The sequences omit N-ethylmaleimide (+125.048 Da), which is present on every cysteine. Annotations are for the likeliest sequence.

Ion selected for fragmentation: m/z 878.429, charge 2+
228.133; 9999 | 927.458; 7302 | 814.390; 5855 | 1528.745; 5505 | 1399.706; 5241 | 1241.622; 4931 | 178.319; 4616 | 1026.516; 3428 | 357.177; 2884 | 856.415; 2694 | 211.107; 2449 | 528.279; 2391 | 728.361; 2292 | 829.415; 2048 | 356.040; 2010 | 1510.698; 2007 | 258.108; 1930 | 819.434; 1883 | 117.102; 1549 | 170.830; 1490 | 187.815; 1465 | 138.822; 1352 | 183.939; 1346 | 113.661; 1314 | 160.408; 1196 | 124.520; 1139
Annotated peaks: 528.28 is y5, 728.36 is y7 +EA, 856.42 is y8 +Q, 927.46 is y9 +A, 1026.52 is y10 +V, 1241.62 is y12 +SQ, 1399.71 is y14 +SA, 1528.75 is y15 +E, 228.13 is b2 +VQ, 357.18 is b3 +E, 829.42 is b8, 1510.70 is y15-18, 211.11 is b2-17, 258.11 is internal-QE
Putative peptide: VQESASQVAQEAHTTAV
Estimated probability: 99%
Competing matches: none found
Molecular formula: C72H118N22O29
Calculated monoisotopic mass: 1754.8435 Da
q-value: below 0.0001
Precursor neutral mass: 1754.843 Da
Specificity: one end was not made by the enzyme
Order not fixed by the main ion series: V1-Q2, S4-A5, S6-Q7, E11-A12, H13-V17

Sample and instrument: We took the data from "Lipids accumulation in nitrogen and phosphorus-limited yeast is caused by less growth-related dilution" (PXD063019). Organisms in this study: Yarrowia lipolytica and Rhodotorula toruloides. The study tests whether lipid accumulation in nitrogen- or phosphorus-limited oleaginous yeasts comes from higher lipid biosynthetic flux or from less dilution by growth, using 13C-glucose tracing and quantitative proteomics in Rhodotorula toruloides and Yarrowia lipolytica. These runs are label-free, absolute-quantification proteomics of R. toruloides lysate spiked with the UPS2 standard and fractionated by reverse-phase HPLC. Conditions of this sample: strain: IFO0880; material: cells; method: label-free data-dependent acquisition, Orbitrap Fusion Lumos. Peptides were produced with trypsin as the protease. Spectra were acquired by HCD fragmentation.